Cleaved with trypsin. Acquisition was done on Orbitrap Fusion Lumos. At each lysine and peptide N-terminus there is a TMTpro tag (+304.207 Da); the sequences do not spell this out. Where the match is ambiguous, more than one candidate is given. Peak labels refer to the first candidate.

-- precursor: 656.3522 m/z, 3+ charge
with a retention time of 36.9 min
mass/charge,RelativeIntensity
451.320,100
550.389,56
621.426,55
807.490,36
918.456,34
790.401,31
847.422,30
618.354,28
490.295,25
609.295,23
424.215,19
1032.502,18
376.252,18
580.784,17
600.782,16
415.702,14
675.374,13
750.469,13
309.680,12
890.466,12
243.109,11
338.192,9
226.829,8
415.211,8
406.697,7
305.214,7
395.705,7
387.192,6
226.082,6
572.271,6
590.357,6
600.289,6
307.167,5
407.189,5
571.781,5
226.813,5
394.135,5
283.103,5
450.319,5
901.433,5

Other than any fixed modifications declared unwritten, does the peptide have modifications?
No reportable modification.

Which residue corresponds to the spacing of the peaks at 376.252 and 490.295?
The spacing of 114.043 matches asparagine (N), whose residue mass is 114.043.

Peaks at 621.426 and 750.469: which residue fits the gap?
The interval measures 129.043 and matches glutamate (E), residue mass 129.043.

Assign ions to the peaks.
int(NQ) (243.109), tag ion (305.214), b1+ (376.252), y1+ (451.320), b2+ (490.295), y2+ (550.389), a3+ (590.357), b3+ (618.354), y3+ (621.426), b4+ (675.374), y4+ (750.469), b5+ (790.401), y5+ (807.490), b6+ (847.422), a7+ (890.466), b7-NH3+ (901.433), b7+ (918.456), b8+ (1032.502)

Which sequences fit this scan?
ANQGDGANQGEAVK (high, 99%)

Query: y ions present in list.
y1, y2, y3, y4 and y5.

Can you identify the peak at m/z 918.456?
You are looking at b7+ at m/z 918.456, which corresponds to the first 7 residues (ANQGDGA), charge 1+.

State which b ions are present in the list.
b1, b2, b3, b4, b5, b6, b7 and b8.

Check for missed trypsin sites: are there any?
No missed sites.